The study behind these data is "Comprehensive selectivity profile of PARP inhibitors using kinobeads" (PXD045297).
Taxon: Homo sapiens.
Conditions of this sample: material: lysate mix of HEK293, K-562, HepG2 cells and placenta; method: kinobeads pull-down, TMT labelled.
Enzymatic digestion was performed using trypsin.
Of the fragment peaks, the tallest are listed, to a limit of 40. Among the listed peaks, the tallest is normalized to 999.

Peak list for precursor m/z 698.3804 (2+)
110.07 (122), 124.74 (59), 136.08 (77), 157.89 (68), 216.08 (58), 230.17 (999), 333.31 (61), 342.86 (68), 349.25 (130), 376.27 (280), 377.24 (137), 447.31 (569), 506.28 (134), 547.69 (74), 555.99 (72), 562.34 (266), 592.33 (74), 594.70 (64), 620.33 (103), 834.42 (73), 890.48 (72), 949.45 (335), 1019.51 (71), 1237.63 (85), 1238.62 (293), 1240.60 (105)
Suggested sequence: [TMT6plex]-FENVDDAK[TMT6plex] [very strong]
PTMs: a TMT 6/10/11-plex tag on the N-terminus and a TMT 6/10/11-plex tag on K8
Formula: C56[13C]8H100N12[15N]2O20
Theoretical neutral mass: 1394.7447 Da
Matched intensity: 73%
Backbone bonds with an ion: 6 of 7
Peptide ends: one end was not made by the enzyme
Order not fixed by the main ion series: V4-D5
Annotated peaks: whole tag = 230.17, y2 = 447.31, b6 = 949.45, y1 = 376.27, y3 = 562.34, b1 = 377.24, b2 = 506.28, a1 = 349.25, b3 = 620.33, a3 = 592.33, b5 = 834.42, y6 = 890.48, y7 = 1019.51